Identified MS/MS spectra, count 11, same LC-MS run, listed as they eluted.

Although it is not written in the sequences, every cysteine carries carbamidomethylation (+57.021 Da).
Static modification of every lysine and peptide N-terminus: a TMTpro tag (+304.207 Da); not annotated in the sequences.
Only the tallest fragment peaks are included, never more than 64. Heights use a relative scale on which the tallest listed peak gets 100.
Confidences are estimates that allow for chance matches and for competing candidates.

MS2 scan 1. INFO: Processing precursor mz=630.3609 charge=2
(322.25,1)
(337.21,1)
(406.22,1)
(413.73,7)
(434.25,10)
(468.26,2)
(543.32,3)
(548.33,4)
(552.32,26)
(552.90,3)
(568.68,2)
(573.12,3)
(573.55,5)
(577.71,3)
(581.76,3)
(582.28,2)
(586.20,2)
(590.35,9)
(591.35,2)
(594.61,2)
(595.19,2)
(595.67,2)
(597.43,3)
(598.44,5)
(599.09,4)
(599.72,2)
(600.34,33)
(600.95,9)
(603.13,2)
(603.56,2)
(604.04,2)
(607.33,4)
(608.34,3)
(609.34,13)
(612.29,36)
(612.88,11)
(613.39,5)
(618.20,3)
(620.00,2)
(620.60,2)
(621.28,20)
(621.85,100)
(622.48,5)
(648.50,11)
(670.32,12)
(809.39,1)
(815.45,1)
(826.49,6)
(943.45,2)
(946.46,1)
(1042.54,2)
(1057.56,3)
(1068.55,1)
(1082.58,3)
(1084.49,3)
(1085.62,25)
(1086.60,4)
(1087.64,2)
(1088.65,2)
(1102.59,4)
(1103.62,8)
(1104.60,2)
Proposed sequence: ERPQQAAR
Chance of being right: 99%
Source protein: FHA domain-containing protein (KY5_4102c, A0A291QBE0)
Peak identities:
| m/z | ion |
|---|---|
| 406.22 | a1 |
| 413.73 | y7++ |
| 434.25 | b1 |
| 590.35 | b2 |
| 591.35 | b2 M+1 |
| 621.85 | p-H2O++ |
| 670.32 | y6 |
| 815.45 | b4 |
| 826.49 | y7 |
| 1057.56 | a7 |
| 1085.62 | b7 |
| 1086.60 | b7 M+1 |

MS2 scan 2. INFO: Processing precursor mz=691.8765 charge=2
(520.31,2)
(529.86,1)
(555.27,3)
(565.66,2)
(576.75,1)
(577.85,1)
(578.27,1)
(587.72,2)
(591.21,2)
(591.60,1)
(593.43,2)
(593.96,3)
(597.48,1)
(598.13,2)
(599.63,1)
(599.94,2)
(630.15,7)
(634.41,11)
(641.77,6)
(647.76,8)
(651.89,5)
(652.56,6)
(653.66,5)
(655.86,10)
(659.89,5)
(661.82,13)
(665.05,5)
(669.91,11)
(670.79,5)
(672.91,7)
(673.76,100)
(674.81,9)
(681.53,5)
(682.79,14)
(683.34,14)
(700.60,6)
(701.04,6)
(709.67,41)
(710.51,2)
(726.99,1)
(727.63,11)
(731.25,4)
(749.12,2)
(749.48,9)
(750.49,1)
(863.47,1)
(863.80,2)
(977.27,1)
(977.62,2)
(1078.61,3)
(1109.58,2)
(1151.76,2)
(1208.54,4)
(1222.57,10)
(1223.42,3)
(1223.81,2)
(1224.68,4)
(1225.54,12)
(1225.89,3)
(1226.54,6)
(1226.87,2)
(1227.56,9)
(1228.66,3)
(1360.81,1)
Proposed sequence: TNNPPSGHVR
Chance of being right: 90%
Peak identities:
| m/z | ion |
|---|---|
| 555.27 | y5 |
| 634.41 | b3 |
| 652.56 | y6 |
| 682.79 | p-H2O++ |
| 749.48 | y7 |
| 750.49 | y7 M+1 |
| 977.62 | y9 |
| 1109.58 | b8 |
| 1208.54 | b9 |

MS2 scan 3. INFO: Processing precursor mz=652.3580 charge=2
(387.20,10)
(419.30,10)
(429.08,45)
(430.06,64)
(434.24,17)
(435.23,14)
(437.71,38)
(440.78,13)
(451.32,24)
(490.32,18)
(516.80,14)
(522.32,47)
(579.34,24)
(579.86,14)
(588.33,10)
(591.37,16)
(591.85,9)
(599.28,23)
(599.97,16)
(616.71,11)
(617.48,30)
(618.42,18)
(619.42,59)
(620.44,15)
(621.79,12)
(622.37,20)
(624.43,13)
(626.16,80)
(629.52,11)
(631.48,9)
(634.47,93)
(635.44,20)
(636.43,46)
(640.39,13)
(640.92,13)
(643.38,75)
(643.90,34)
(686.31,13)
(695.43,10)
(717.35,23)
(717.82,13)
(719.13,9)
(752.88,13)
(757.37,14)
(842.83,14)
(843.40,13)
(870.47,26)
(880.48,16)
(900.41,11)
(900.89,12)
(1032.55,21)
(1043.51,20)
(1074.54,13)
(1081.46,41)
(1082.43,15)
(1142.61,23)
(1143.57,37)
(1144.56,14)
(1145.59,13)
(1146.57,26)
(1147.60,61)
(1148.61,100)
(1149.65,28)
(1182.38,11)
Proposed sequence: ELAGHGYPR
Chance of being right: 90%
Source protein: 5-methyltetrahydropteroyltriglutamate--homocysteine methyltransferase (metE, A0A291QLD3)
Peak identities:
| m/z | ion |
|---|---|
| 434.24 | b1 |
| 643.38 | p-H2O++ |
| 686.31 | y6 |
| 757.37 | y7 |
| 870.47 | y8 |
| 1032.55 | b7 |

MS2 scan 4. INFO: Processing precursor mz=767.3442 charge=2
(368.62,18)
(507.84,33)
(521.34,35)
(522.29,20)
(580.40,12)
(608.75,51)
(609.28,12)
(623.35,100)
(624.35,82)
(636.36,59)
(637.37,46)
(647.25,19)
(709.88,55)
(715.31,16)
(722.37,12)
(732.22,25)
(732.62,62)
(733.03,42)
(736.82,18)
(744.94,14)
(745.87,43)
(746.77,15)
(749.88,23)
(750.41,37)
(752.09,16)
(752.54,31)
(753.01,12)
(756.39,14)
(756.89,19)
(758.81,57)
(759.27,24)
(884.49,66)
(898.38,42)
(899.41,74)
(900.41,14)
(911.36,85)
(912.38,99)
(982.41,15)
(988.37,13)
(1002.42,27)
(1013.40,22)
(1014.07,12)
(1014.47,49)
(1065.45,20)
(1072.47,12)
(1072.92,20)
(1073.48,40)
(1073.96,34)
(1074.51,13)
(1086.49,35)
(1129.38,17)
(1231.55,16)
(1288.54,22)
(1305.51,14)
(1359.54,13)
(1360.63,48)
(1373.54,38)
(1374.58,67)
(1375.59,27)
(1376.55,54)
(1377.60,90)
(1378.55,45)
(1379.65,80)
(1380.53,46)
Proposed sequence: TDDCDATFER
Chance of being right: 99%
Peak identities:
| m/z | ion |
|---|---|
| 521.34 | b2 |
| 623.35 | y5 |
| 636.36 | b3 |
| 898.38 | y7 |
| 911.36 | b5 |
| 982.41 | b6 |
| 1013.40 | y8 |
| 1065.45 | b7-H2O |
| 1359.54 | b9 |

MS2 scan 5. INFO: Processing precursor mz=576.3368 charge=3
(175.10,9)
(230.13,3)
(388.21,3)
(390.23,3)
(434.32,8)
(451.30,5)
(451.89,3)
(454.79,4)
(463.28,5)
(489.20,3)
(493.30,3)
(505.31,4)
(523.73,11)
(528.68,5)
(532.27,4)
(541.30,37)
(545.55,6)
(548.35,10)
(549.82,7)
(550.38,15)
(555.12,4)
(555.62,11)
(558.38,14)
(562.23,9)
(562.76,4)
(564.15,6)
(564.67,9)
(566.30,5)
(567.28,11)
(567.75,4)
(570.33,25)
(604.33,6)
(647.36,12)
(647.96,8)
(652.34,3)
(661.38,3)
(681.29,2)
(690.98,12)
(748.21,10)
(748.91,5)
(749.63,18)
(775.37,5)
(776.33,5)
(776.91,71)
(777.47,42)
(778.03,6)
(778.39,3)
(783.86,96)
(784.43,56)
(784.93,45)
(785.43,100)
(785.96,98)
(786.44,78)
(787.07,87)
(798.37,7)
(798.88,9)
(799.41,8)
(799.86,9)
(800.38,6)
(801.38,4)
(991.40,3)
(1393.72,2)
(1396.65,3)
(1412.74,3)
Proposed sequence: EAVGSSLKGDR
Chance of being right: 90%
Source protein: Delta-aminolevulinic acid dehydratase (KY5_4543, A0A291QCY3)
Peak identities:
| m/z | ion |
|---|---|
| 175.10 | y1 |
| 390.23 | y4++ |
| 434.32 | b1 |
| 505.31 | b2 |
| 562.23 | y8++ |
| 570.33 | p-H2O+++ |
| 604.33 | b3 |
| 647.36 | y10++ |
| 661.38 | b4 |
| 690.98 | b8++ |
| 748.21 | b5 |
| 776.91 | b10++ |

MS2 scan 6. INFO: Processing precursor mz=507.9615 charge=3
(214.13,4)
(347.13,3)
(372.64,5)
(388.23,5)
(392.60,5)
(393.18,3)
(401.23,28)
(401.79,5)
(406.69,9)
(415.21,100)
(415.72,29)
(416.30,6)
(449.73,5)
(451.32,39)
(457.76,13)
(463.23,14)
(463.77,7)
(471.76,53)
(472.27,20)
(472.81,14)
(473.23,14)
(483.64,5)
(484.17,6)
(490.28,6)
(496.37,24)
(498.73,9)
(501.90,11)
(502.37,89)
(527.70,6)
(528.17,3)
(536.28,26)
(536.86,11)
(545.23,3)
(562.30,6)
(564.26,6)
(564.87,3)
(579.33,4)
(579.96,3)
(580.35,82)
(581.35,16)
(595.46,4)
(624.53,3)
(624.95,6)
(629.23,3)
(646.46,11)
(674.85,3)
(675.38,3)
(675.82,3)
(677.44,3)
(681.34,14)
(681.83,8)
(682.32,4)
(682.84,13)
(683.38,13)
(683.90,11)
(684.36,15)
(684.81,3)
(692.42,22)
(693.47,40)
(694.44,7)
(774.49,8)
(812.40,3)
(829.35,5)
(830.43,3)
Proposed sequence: CINHLEK
Chance of being right: 99%
Peak identities:
| m/z | ion |
|---|---|
| 415.21 | b4++ |
| 451.32 | y1 |
| 471.76 | b5++ |
| 502.37 | p-H2O+++ |
| 536.28 | b6++ |
| 580.35 | y2 |
| 581.35 | y2 M+1 |
| 692.42 | b3 |
| 693.47 | y3 |
| 694.44 | y3 M+1 |
| 829.35 | b4 |

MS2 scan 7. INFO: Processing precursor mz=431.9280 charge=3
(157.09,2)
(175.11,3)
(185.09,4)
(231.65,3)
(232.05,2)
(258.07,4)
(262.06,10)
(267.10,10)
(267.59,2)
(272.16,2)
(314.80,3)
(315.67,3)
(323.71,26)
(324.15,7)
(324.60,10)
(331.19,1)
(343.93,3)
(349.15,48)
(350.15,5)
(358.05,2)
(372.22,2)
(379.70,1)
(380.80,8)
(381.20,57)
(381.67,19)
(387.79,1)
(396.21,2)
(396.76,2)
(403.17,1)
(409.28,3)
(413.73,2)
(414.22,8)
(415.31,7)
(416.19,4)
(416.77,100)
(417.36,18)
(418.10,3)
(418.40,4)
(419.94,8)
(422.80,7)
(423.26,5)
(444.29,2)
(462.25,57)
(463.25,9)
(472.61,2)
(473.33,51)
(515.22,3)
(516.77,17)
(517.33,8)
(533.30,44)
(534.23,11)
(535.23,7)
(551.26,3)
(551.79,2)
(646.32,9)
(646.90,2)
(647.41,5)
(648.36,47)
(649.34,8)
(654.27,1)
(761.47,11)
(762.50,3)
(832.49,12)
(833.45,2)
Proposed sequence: ETLLALSSR
Chance of being right: 99%
Source protein: Peptidase M20 domain-containing protein 2 (KY5_3422c, A0A291Q9G8)
Peak identities:
| m/z | ion |
|---|---|
| 175.11 | y1 |
| 231.65 | y4++ |
| 262.06 | y2 |
| 267.10 | y5++ |
| 323.71 | y6++ |
| 349.15 | y3 |
| 350.15 | y3 M+1 |
| 381.20 | b4++ |
| 416.77 | b5++ |
| 462.25 | y4 |
| 463.25 | y4 M+1 |
| 473.33 | b6++ |
| 516.77 | b7++ |
| 533.30 | y5 |
| 534.23 | y5 M+1 |
| 551.26 | b8-H2O++ |
| 646.32 | y6 |
| 648.36 | b3 |
| 649.34 | b3 M+1 |
| 761.47 | b4 |
| 762.50 | b4 M+1 |
| 832.49 | b5 |
| 833.45 | b5 M+1 |

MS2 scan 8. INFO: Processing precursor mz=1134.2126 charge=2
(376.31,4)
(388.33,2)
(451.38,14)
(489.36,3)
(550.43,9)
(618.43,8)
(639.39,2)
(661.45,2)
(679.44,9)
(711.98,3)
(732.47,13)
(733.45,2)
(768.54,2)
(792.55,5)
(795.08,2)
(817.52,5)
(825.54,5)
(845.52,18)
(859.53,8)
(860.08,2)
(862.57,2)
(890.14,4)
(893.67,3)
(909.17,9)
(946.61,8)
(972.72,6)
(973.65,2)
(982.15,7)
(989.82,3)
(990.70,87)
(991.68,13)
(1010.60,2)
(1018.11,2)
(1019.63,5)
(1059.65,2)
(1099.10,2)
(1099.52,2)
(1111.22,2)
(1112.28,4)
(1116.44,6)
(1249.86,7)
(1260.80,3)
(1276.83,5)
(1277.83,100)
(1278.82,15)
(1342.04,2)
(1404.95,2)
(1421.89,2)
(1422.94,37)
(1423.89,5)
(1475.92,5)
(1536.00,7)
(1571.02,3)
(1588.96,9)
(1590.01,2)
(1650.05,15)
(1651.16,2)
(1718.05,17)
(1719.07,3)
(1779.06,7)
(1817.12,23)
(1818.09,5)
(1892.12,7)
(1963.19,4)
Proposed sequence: ALENIKPTLEVK
Chance of being right: 99%
Source protein: Small ribosomal subunit protein uS7 (rpsG, A0A291QDM7)
Peak identities:
| m/z | ion |
|---|---|
| 376.31 | b1 |
| 451.38 | y1 |
| 489.36 | b2 |
| 550.43 | y2 |
| 618.43 | b3 |
| 639.39 | b6++ |
| 661.45 | y3-H2O |
| 679.44 | y3 |
| 711.98 | y7++ |
| 732.47 | b4 |
| 733.45 | b4 M+1 |
| 792.55 | y4 |
| 795.08 | b9++ |
| 817.52 | a5 |
| 825.54 | y9++ |
| 845.52 | b5 |
| 859.53 | b10++ |
| 890.14 | y10++ |
| 893.67 | y5 |
| 909.17 | b11++ |
| 946.61 | y11++ |
| 972.72 | y6-H2O |
| 990.70 | y6 |
| 991.68 | y6 M+1 |
| 1249.86 | a6 |
| 1260.80 | b6-NH3 |
| 1277.83 | b6 |
| 1278.82 | b6 M+1 |
| 1404.95 | y7-H2O |
| 1422.94 | y7 |
| 1423.89 | y7 M+1 |
| 1475.92 | b8 |
| 1536.00 | y8 |
| 1571.02 | b9-H2O |
| 1588.96 | b9 |
| 1590.01 | b9 M+1 |
| 1650.05 | y9 |
| 1651.16 | y9 M+1 |
| 1718.05 | b10 |
| 1719.07 | b10 M+1 |
| 1779.06 | y10 |
| 1817.12 | b11 |
| 1818.09 | b11 M+1 |
| 1892.12 | y11 |

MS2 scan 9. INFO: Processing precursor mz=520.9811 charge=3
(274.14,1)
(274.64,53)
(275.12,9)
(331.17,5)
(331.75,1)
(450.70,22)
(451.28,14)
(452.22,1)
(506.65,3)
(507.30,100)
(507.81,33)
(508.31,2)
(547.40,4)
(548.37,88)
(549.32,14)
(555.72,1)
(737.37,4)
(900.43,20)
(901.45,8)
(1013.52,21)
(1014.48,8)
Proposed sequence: GFLDYLPK
Chance of being right: 99%
Source protein: Vitamin B12 ABC transporter, B12-binding component BtuF (KY5_3634, A0A291QAK3)
Peak identities:
| m/z | ion |
|---|---|
| 274.64 | y2++ |
| 331.17 | y3++ |
| 450.70 | b5++ |
| 451.28 | y1 |
| 452.22 | y1 M+1 |
| 507.30 | b6++ |
| 548.37 | y2 |
| 549.32 | y2 M+1 |
| 737.37 | b4 |
| 900.43 | b5 |
| 901.45 | b5 M+1 |
| 1013.52 | b6 |
| 1014.48 | b6 M+1 |

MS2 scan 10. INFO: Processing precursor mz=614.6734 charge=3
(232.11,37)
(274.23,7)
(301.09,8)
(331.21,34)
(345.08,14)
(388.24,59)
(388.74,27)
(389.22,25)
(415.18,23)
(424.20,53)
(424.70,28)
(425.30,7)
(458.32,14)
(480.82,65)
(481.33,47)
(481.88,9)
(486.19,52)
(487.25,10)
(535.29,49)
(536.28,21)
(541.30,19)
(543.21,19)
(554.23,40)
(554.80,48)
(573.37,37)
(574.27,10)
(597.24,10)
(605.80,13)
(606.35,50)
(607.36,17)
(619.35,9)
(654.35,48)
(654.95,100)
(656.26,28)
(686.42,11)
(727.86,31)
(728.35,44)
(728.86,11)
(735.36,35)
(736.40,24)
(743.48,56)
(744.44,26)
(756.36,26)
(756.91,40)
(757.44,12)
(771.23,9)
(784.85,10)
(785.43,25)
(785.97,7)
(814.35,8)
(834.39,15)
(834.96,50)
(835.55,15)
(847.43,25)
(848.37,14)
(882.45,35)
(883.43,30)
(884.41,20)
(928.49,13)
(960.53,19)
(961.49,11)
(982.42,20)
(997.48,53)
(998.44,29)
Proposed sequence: AVTEAALFEAFGGVR
Chance of being right: 90%
Source protein: Putative CONSERVED INTEGRAL MEMBRANE ALANINE AND LEUCINE RICH PROTEIN (KY5_6006, A0A291QHR6)
Peak identities:
| m/z | ion |
|---|---|
| 274.23 | y2 |
| 331.21 | y3 |
| 388.24 | y4 |
| 480.82 | b7++ |
| 535.29 | y5 |
| 536.28 | y5 M+1 |
| 554.80 | b8++ |
| 606.35 | y6 |
| 607.36 | y6 M+1 |
| 654.35 | b10++ |
| 728.35 | b11++ |
| 735.36 | y7 |
| 756.36 | b12++ |
| 784.85 | b13++ |
| 834.39 | b14++ |
| 847.43 | b6 |
| 848.37 | b6 M+1 |
| 882.45 | y8 |
| 960.53 | b7 |
| 961.49 | b7 M+1 |

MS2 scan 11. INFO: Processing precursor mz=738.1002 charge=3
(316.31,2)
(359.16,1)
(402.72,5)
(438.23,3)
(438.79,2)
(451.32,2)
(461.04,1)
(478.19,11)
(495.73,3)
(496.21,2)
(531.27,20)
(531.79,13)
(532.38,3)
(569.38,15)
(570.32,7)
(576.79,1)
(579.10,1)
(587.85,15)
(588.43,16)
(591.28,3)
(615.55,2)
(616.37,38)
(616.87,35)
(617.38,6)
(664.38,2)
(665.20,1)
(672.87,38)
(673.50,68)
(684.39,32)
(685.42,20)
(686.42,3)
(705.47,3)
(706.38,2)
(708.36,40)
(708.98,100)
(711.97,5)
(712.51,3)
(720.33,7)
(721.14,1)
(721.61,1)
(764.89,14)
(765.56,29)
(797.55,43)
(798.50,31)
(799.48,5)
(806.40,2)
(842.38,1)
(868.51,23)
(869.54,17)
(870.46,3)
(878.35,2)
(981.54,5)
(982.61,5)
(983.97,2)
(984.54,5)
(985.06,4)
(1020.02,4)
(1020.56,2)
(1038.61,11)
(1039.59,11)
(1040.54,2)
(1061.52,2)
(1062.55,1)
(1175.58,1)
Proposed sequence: SLAEVADALGIAIDPLLAR
Chance of being right: 90%
Source protein: 2-oxoadipate dioxygenase/decarboxylase (KY5_7873c, A0A291QME2)
Peak identities:
| m/z | ion |
|---|---|
| 531.27 | b8++ |
| 569.38 | y5 |
| 570.32 | y5 M+1 |
| 587.85 | b9++ |
| 616.37 | b10++ |
| 672.87 | b11++ |
| 684.39 | y6 |
| 705.47 | b4 |
| 708.36 | b12++ |
| 764.89 | b13++ |
| 797.55 | y7 |
| 868.51 | y8 |
| 981.54 | y9 |
| 1038.61 | y10 |

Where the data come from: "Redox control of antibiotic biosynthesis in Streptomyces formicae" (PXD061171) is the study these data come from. Species of origin: Streptomyces formicae. The sample: material: whole-cell biomass; medium: SFM agar; time: 5 days growth. The proteins underwent trypsin digestion. Acquisition details: instrument Orbitrap Eclipse, fragmentation CID. Fragment tolerance: 0.5 m/z.